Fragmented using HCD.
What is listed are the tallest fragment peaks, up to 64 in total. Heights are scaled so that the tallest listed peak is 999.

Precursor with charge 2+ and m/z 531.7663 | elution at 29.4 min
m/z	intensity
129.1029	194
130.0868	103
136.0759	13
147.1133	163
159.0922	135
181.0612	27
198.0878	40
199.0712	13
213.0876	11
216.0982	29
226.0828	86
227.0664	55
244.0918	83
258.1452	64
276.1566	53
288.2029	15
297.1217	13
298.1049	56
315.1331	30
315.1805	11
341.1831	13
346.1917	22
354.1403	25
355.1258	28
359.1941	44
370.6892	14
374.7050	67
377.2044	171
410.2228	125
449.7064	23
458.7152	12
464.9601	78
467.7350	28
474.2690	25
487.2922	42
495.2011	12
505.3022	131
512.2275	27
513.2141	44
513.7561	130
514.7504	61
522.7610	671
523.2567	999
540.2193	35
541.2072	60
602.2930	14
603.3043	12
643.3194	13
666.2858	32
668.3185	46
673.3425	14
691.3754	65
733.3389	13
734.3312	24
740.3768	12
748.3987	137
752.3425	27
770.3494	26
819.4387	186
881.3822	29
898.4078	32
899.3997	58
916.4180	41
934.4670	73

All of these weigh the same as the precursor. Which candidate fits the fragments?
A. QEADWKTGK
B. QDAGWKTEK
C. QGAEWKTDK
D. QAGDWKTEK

Answer: B
The counts of b and y ions that match are 5 for A, 16 for B, 5 for C and 10 for D.

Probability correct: 99%
Peak identities: 129.10: y1-H2O | 130.09: y1-NH3 | 147.11: y1 | 159.09: imm(W) | 216.10: a2 | 226.08: b2-H2O | 227.07: b2-NH3 | 244.09: b2 | 258.15: y2-H2O | 276.16: y2 | 297.12: b3-H2O | 298.10: b3-NH3 | 315.13: b3 | 315.18: int(WK) | 346.19: y5²⁺ | 354.14: b4-H2O | 355.13: b4-NH3 | 359.19: y3-H2O | 374.71: y6²⁺ | 377.20: y3 | 410.22: y7²⁺ | 449.71: b8-H2O²⁺ | 458.72: b8²⁺ | 467.74: y8²⁺ | 487.29: y4-H2O | 505.30: y4 | 522.76: precursor-H2O²⁺ | 523.26: precursor-NH3²⁺ | 540.22: b5-H2O | 541.21: b5-NH3 | 668.32: b6-H2O | 691.38: y5 | 748.40: y6 | 770.35: b7-NH3 | 819.44: y7 | 898.41: b8-H2O | 899.40: b8-NH3 | 916.42: b8 | 934.47: y8